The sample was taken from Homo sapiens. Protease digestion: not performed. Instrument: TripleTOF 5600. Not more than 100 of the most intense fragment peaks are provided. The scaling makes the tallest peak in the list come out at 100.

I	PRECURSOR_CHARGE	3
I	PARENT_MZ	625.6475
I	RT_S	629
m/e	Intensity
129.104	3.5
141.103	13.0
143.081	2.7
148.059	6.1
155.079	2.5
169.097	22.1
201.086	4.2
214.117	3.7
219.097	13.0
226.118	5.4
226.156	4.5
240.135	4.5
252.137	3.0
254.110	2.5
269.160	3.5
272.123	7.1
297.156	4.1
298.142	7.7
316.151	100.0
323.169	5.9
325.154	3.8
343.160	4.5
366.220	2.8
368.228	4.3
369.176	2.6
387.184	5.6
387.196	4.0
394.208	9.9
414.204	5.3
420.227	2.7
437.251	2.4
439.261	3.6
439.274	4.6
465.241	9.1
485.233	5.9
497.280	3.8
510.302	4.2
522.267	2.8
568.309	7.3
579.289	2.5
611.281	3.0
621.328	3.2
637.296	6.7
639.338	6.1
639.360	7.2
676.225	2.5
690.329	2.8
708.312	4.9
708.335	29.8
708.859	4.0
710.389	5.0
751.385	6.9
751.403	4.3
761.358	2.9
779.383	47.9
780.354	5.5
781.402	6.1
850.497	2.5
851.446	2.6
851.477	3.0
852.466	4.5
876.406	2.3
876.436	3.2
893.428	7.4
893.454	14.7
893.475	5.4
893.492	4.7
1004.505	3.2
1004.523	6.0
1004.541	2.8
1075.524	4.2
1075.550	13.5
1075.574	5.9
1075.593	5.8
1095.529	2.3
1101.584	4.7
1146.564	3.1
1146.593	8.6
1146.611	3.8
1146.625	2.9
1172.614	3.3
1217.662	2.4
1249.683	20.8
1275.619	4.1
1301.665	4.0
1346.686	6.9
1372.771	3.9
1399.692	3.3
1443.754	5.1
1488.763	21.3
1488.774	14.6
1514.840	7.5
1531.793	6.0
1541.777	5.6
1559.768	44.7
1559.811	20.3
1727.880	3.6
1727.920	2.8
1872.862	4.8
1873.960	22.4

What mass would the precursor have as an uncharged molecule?
Applying (m/z − 1.00728) × 3 yields 1873.921 Da.

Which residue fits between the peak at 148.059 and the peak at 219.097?
Gap 71.038: alanine (A), residue mass 71.037.

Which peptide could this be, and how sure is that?
APGPAAGGEAPKAAEAAAAPAE
Confidence: near certain

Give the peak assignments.
141.103 (a2), 143.081 (internal AA), 148.059 (y1), 169.097 (b2), 201.086 (y2-H2O), 214.117 (internal AAA), 219.097 (y2), 226.118 (b3), 226.156 (internal PK), 240.135 (internal PAA), 272.123 (internal AAE), 297.156 (internal GPAA), 298.142 (y3-H2O), 316.151 (y3), 323.169 (b4), 343.160 (internal AAEA), 368.228 (internal APKA), 369.176 (y4-H2O), 387.184 (y4), 394.208 (b5), 437.251 (a6), 465.241 (b6), 522.267 (b7), 568.309 (internal PKAAEA), 579.289 (b8), 690.329 (b9-H2O), 708.335 (b9), 761.358 (b10-H2O), 779.383 (b10), 876.436 (b11), 893.454 (y21-H2O^2), 1004.523 (b12), 1075.550 (b13), 1146.593 (b14), 1275.619 (b15), 1346.686 (b16), 1399.692 (b17-H2O), 1488.763 (b18), 1531.793 (a19), 1541.777 (b19-H2O), 1559.768 (b19), 1727.880 (b21)

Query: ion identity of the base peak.
mz=316.151; ion=y3; description=the last 3 residues (PAE), charge 1+

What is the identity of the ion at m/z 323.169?
The ion b4 accounts for m/z 323.169: the first 4 residues (APGP), charge 1+.